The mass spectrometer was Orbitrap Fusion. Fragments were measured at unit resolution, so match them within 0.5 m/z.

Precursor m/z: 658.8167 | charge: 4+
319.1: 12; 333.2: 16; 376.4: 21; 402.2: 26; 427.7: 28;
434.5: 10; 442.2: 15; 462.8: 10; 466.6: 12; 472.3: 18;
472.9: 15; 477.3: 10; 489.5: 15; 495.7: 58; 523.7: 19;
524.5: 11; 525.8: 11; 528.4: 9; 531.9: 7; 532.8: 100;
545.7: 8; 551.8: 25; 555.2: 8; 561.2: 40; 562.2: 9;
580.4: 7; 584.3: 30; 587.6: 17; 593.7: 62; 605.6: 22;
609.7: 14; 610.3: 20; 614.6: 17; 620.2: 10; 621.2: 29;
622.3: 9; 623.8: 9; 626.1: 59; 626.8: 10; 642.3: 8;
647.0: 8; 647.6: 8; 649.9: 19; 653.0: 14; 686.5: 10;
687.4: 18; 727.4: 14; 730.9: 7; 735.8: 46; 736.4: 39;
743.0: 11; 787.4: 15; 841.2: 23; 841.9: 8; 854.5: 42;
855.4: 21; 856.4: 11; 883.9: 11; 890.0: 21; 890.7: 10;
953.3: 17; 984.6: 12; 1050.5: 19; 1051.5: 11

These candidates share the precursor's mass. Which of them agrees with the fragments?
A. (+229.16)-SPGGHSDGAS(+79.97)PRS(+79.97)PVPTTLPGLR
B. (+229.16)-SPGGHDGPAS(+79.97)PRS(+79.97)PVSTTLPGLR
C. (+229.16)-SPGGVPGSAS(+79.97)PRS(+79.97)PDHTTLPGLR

A. Ion matches (b and y): 23 for A, 9 for B and 6 for C.

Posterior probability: 98%
Labelled peaks: 442.2 [y4]; 555.2 [y5]; 854.5 [y8]; 1050.5 [y10]; 609.7 [y11++]; 735.8 [y13++]; 984.6 [y18++]; 528.4 [b4]; 333.2 [b5++]; 434.5 [b7++]; 462.8 [b8++]; 626.1 [b16+++]; 532.8 [b10-H3PO4++]; 743.0 [b13-H3PO4++]; 495.7 [b13-H3PO4+++]; 841.2 [b15-H3PO4++]; 730.9 [b20-H3PO4+++]; 593.7 [b15+++ or b16-H3PO4+++]; 855.4 [y8 isotope]; 1051.5 [y10 isotope]